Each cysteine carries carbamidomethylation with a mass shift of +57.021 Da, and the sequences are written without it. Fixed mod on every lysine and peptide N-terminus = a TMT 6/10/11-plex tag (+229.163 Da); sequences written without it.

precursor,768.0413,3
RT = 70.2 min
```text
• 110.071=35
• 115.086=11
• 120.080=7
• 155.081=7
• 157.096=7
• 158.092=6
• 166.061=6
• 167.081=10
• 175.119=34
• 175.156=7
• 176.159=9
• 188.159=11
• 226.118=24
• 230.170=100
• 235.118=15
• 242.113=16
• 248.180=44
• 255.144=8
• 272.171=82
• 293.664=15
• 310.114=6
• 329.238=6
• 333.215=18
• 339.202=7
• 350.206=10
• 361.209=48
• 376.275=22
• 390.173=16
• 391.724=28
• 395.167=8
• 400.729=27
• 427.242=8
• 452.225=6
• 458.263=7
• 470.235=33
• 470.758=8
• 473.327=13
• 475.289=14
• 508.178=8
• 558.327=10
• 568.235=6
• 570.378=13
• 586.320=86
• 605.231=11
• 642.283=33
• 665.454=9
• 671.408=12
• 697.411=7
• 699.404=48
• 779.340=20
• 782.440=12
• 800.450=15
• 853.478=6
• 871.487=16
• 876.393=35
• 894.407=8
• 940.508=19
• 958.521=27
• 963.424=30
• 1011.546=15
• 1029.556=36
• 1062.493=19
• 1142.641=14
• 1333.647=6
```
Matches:
- MPQLTASAIVSPHGDES[Phospho]PR - 99%
Modified residues: phosphorylation on S17
Calculated monoisotopic mass: 2301.1027 Da
Mass error: -0.3 ppm
Bond coverage: 11 of 18
From protein: TAF6-like RNA polymerase II p300/CBP-associated factor-associated factor 65 kDa subunit 6L (TAF6L, Q9Y6J9)
Position in protein: 485-503
Species: Homo sapiens
Fragment assignments:
110.071	imm(H)
158.092	y1-NH3
175.119	y1
226.118	internal PQ
230.170	tag ion
235.118	internal PH
255.144	y2-NH3
272.171	y2
310.114	internal HGD
333.215	a1
339.202	internal PQL
361.209	b1
390.173	y7-H3PO4++
458.263	b2
470.235	y4-H3PO4
558.327	a3
586.320	b3
642.283	y6-H3PO4
671.408	a4
699.404	b4
779.340	y7-H3PO4
782.440	b5-H2O
800.450	b5
853.478	b6-H2O
871.487	b6
876.393	y8-H3PO4
940.508	b7-H2O
958.521	b7
963.424	y9-H3PO4
1011.546	b8-H2O
1029.556	b8
1062.493	y10-H3PO4
1142.641	b9
1333.647	y13-H3PO4

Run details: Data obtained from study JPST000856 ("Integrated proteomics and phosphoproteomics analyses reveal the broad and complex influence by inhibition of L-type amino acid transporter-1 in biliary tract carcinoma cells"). Species sampled: Homo sapiens. Experimental condition: strain: KKU-213; material: biliary tract cancer cells; extract: IMAC phosphopeptide enrichment. Protease used: trypsin. What were the spectra measured on? Q Exactive.